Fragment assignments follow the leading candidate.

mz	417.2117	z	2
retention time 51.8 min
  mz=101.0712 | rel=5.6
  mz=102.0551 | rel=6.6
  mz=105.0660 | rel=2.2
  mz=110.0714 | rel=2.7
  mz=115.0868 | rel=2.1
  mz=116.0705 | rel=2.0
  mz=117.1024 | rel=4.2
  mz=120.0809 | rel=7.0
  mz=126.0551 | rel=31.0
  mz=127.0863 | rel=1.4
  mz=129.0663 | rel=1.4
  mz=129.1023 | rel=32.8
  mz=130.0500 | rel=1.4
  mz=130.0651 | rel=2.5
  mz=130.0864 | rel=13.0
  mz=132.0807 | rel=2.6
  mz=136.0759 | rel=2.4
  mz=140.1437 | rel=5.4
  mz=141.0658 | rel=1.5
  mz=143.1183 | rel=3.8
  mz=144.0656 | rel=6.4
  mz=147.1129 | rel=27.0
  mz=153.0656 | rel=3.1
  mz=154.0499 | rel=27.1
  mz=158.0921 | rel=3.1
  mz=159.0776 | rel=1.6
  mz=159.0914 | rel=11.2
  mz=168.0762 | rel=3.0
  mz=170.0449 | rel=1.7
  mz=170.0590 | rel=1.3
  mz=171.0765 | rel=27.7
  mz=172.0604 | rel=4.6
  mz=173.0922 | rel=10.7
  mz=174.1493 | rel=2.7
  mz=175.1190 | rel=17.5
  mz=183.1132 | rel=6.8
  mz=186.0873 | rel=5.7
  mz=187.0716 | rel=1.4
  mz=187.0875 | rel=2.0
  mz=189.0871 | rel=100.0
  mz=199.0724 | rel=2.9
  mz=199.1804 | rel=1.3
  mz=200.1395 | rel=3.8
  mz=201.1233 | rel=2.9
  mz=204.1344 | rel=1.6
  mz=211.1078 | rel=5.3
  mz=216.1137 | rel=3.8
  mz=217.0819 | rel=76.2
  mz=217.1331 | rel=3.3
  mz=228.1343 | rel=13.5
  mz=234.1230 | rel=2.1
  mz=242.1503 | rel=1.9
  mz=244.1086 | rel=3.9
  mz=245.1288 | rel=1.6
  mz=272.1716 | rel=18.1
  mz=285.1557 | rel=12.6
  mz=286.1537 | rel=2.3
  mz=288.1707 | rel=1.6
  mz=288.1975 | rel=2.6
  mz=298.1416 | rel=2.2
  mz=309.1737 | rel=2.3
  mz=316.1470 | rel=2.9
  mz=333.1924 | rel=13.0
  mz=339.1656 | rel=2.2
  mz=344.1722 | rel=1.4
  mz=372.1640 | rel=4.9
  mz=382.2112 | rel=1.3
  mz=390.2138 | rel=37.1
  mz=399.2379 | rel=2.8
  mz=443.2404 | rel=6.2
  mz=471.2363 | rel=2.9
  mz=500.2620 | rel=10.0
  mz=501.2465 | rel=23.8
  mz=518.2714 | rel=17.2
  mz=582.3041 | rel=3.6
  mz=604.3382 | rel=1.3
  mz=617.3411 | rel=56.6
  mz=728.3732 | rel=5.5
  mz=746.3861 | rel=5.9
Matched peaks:
| m/z | ion |
|---|---|
| 147.1129 | y1 +K |
| 333.1924 | y2 +W |
| 390.2138 | y3 +G |
| 518.2714 | y4 +Q |
| 617.3411 | y5 +V |
| 309.1737 | y5²⁺ |
| 746.3861 | y6 +E |
| 217.0819 | b2 +SE |
| 316.1470 | b3 +V |
| 129.1023 | y1-H2O |
| 130.0864 | y1-NH3 |
| 500.2620 | y4-H2O |
| 501.2465 | y4-NH3 |
| 728.3732 | y6-H2O |
| 199.0724 | b2-H2O |
| 298.1416 | b3-H2O |
| 189.0871 | a2 |
| 158.0921 | internal QG-CO |
| 186.0873 | internal QG |
| 200.1395 | internal VQ-CO |
| 216.1137 | internal GW-CO |
| 228.1343 | internal VQ |
| 244.1086 | internal GW |
| 285.1557 | internal VQG |
| 372.1640 | internal QGW |
| 471.2363 | internal VQGW |
| 101.0712 | immonium Q |
| 102.0551 | immonium E |
| 159.0914 | immonium W |
Leading candidate: SEVQGWK - 99%
Calculated mass: 832.4079 Da | Mass error: +1.1 ppm | Backbone bonds with an ion: 6 of 6 | From protein: Serpin A12 (SERPINA12, Q8IW75) | Position in protein: 34-40 | Measured neutral mass: 832.409 Da | Peptide ends: one end was not made by the enzyme

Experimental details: In terms of species, the sample is from Homo sapiens. Sample conditions: material: skin stratum corneum (tape strip); clinical group: actinic keratosis lesion. The peptides come from proteins digested with trypsin. Peptides were fragmented with HCD and the spectra were recorded on Q Exactive.